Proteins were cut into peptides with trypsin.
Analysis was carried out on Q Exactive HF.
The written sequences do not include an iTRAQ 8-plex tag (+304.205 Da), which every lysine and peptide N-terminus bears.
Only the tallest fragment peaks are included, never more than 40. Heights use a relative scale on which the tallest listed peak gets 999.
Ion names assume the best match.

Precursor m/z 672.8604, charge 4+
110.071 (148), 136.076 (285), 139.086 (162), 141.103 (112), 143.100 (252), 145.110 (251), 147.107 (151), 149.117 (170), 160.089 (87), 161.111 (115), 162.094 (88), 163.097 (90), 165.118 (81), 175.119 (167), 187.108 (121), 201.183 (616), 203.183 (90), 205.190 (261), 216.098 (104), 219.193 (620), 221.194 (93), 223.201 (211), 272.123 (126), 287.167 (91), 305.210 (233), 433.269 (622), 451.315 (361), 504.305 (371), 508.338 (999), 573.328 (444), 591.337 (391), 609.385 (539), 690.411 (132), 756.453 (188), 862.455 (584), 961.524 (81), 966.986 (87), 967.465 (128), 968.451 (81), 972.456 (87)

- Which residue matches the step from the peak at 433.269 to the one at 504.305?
  Gap: 71.036 | Match: alanine (A) | Residue mass: 71.037

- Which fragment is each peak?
  451.315 y1, 508.338 y2, 609.385 y3, 756.453 y4, 433.269 b1, 504.305 b2, 591.337 b3, 690.411 b4, 862.455 b6, 961.524 b7, 966.986 b16^2, 573.328 b3-18, 187.108 internal SV, 216.098 internal NT, 272.123 internal VGD, 305.210 cleaved tag

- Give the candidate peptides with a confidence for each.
  QASVGDVNTARPGM(ox)LDFTGK
Estimated confidence: 98%
Close rivals: none

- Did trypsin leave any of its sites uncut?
  No missed cleavages.